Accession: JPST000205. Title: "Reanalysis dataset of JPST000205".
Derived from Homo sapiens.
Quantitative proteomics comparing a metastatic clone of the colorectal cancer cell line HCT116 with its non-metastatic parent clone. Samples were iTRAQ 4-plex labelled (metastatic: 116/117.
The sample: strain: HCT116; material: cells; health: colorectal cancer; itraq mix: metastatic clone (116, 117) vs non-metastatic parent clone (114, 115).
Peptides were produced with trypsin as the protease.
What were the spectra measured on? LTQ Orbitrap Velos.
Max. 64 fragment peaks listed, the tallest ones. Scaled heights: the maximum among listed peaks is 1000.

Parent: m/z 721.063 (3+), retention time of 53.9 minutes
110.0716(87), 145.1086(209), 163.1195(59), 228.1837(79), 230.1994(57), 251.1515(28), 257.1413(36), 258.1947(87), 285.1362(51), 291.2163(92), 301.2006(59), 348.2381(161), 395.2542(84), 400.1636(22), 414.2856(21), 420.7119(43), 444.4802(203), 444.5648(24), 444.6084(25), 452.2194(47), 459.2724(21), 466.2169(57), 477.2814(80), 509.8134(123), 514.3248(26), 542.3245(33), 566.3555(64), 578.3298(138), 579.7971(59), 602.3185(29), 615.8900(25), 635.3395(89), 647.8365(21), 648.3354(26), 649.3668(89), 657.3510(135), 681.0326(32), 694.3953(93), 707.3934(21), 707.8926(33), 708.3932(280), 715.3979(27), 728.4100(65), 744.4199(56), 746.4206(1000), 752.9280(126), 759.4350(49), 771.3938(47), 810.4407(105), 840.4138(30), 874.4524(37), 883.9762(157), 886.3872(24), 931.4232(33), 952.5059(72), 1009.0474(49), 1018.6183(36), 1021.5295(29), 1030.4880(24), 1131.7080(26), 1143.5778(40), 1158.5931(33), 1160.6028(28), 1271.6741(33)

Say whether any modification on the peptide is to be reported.
Yes; an iTRAQ 4-plex tag on the N-terminus, carbamidomethylation on C6, an iTRAQ 4-plex tag on K9 and an iTRAQ 4-plex tag on K15.

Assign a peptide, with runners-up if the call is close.
[iTRAQ4plex]-LHFDNC[Carbamidomethyl]VLK[iTRAQ4plex]PATEGK[iTRAQ4plex] - 0.99

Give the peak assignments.
291.2163 → y1 +K[iTRAQ4plex]
348.2381 → y2 +G
477.2814 → y3 +E
578.3298 → y4 +T
649.3668 → y5 +A
746.4206 → y6 +P
1018.6183 → y7 +K[iTRAQ4plex]
509.8134 → y7++
1131.7080 → y8 +L
566.3555 → y8++
615.8900 → y9++ +V
752.9280 → y11++ +NC[Carbamidomethyl]
810.4407 → y12++ +D
883.9762 → y13++ +F
952.5059 → y14++ +H
635.3395 → y14+++
258.1947 → b1 +[iTRAQ4plex]-L
395.2542 → b2 +H
542.3245 → b3 +F
657.3510 → b4 +D
771.3938 → b5 +N
931.4232 → b6 +C[Carbamidomethyl]
466.2169 → b6++
1030.4880 → b7 +V
1143.5778 → b8 +L
708.3932 → b9++ +K[iTRAQ4plex]
459.2724 → y3-H2O
728.4100 → y6-H2O
744.4199 → y11-NH3++
230.1994 → a1
514.3248 → a3
715.3979 → prec-NH3+++
257.1413 → internal HF-CO
285.1362 → internal HF
400.1636 → internal HFD
110.0716 → imm H
145.1086 → whole tag